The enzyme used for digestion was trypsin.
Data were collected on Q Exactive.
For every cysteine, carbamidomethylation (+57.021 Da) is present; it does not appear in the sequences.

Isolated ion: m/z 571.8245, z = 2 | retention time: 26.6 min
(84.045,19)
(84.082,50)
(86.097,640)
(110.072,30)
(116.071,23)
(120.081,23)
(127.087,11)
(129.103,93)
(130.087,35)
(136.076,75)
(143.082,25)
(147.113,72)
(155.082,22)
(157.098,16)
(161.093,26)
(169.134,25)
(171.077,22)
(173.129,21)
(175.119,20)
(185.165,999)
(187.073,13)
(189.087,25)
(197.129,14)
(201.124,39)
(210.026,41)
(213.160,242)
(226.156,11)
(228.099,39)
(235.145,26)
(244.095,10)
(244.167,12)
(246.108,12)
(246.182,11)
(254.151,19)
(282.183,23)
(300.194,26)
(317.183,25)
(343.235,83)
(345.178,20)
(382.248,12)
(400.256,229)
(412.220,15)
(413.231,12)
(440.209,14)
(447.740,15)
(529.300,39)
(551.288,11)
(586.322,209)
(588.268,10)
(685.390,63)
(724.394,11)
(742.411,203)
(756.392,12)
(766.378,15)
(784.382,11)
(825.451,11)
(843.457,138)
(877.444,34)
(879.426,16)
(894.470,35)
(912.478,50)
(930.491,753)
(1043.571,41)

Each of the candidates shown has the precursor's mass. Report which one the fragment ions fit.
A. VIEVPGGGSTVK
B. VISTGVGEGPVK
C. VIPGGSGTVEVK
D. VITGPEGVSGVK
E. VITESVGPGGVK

Option: B; peptide: VISTGVGEGPVK. How many b and y ions does each candidate match? 5 for A, 13 for B, 5 for C, 5 for D and 5 for E.

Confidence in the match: 99%
Peak annotations: immonium E-18 84.045, immonium K-17 84.082, immonium L/I 86.097, internal GP-28 127.087, y1-18 129.103, y1-17 130.087, y1 147.113, internal GP 155.082, internal GV 157.098, internal ST-28 161.093, internal PV-28 169.134, internal ST-18 171.077, internal IS-28 173.129, a2 185.165, internal GE 187.073, internal ST 189.087, internal PV 197.129, internal IS 201.124, b2 213.160, internal STG-18 228.099, internal GEG 244.095, internal STG 246.108, y2 246.182, internal GPV 254.151, b3-18 282.183, b3 300.194, y3 343.235, internal STGV 345.178, y4-18 382.248, y4 400.256, y9-18(2+) 413.231, y5 529.300, y6 586.322, y7 685.390, y8-18 724.394, y8 742.411, y9-18 825.451, y9 843.457, y10-18 912.478, y10 930.491, y11 1043.571